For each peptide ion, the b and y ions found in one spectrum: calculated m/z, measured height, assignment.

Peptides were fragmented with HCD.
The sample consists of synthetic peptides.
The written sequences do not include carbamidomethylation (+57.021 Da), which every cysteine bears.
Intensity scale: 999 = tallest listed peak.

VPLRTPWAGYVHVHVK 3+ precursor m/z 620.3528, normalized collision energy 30
[147.113,326] (y1)
[197.128,66] (b2)
[246.181,44] (y2)
[310.187,61] (y5(2+))
[359.722,131] (y6(2+))
[383.240,154] (y3)
[441.253,48] (y7(2+))
[461.269,45] (b8(2+))
[469.764,73] (y8(2+))
[482.309,139] (y4)
[505.283,53] (y9(2+))
[619.367,339] (y5)
[620.846,999] (b11(2+))
[689.375,172] (b12(2+))
[718.436,145] (y6)
[738.909,175] (b13(2+))
[807.439,254] (b14(2+))
[831.965,159] (y14(2+))
[850.493,51] (b7)
[880.491,578] (y15(2+))
[881.499,57] (y7)
[938.521,255] (y8)
[978.552,251] (b9)
[1009.558,196] (y9)
[1141.615,126] (b10)
[1240.684,57] (b11)

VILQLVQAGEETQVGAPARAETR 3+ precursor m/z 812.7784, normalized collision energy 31
[175.119,145] (y1)
[213.160,369] (b2)
[276.167,134] (y2)
[326.244,122] (b3)
[454.302,222] (b4)
[514.286,56] (y10(2+))
[567.386,133] (b5)
[628.839,53] (y12(2+))
[693.360,92] (y13(2+))
[757.882,139] (y14(2+))
[786.392,546] (y15(2+))
[821.911,661] (y16(2+))
[885.940,660] (y17(2+))
[935.474,999] (y18(2+))
[992.016,612] (y19(2+))
[1056.046,375] (y20(2+))
[1112.588,332] (y21(2+))

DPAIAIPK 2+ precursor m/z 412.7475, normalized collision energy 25
[147.113,68] (y1)
[213.087,290] (b2)
[244.166,999] (y2)
[284.124,504] (b3)
[355.234,596] (y7(2+))
[357.250,108] (y3)
[397.208,75] (b4)
[428.287,408] (y4)
[468.245,150] (b5)
[541.371,354] (y5)
[581.329,70] (b6)
[612.408,491] (y6)
[709.461,38] (y7)

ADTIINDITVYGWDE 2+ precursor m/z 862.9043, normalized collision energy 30
[148.060,235] (y1)
[187.071,44] (b2)
[263.087,999] (y2)
[288.119,434] (b3)
[401.203,466] (b4)
[449.167,240] (y3)
[506.188,121] (y4)
[514.287,149] (b5)
[628.330,32] (b6)
[669.251,499] (y5)
[743.357,188] (b7)
[768.320,58] (y6)
[856.441,87] (b8)
[869.368,64] (y7)
[957.489,41] (b9)
[1056.557,38] (b10)

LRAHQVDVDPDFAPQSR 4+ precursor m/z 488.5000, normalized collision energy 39
[175.119,102] (y1)
[239.648,9] (b4(2+))
[244.135,260] (y4(2+))
[262.151,83] (y2)
[270.192,25] (b2)
[279.653,10] (y5(2+))
[303.677,233] (b5(2+))
[341.230,13] (b3)
[353.211,100] (b6(2+))
[390.210,165] (y3)
[410.725,614] (b7(2+))
[460.259,89] (b8(2+))
[478.288,205] (b4)
[487.262,999] (y4)
[517.773,566] (b9(2+))
[558.299,128] (y5)
[566.299,15] (b10(2+))
[606.347,115] (b5)
[623.812,81] (b11(2+))
[697.347,8] (b12(2+))
[820.442,207] (b7)
[917.448,5] (y8)
[919.511,53] (b8)
[1034.538,204] (b9)
[1246.617,61] (b11)

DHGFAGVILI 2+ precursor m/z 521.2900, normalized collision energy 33
[132.102,173] (y1)
[245.186,352] (y2)
[253.093,64] (b2)
[293.124,3] (b6(2+))
[310.115,51] (b3)
[342.659,23] (b7(2+))
[358.270,8] (y3)
[399.201,7] (b8(2+))
[457.183,82] (b4)
[528.220,93] (b5)
[585.242,223] (b6)
[684.310,999] (b7)
[797.394,644] (b8)
[910.478,67] (b9)

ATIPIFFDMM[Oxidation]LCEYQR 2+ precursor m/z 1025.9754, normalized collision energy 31
[173.092,144] (b2)
[175.119,213] (y1)
[303.178,273] (y2)
[466.241,499] (y3)
[704.788,162] (y10(2+))
[755.314,625] (y5)
[868.398,621] (y6)
[883.391,999] (y13(2+))
[1015.434,217] (y7)
[1146.474,553] (y8)
[1261.501,859] (y9)
[1408.569,706] (y10)
[1555.638,508] (y11)

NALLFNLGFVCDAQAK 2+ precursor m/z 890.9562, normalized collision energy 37
[147.113,50] (y1)
[186.087,444] (b2)
[218.150,104] (y2)
[299.171,999] (b3)
[346.208,98] (y3)
[412.255,102] (b4)
[417.246,264] (y4)
[498.234,22] (y9(2+))
[532.273,128] (y5)
[559.324,23] (b5)
[673.367,15] (b6)
[692.303,287] (y6)
[786.451,14] (b7)
[791.372,154] (y7)
[938.440,74] (y8)
[995.461,255] (y9)
[1108.546,76] (y10)
[1222.589,60] (y11)
[1369.657,57] (y12)
[1482.741,18] (y13)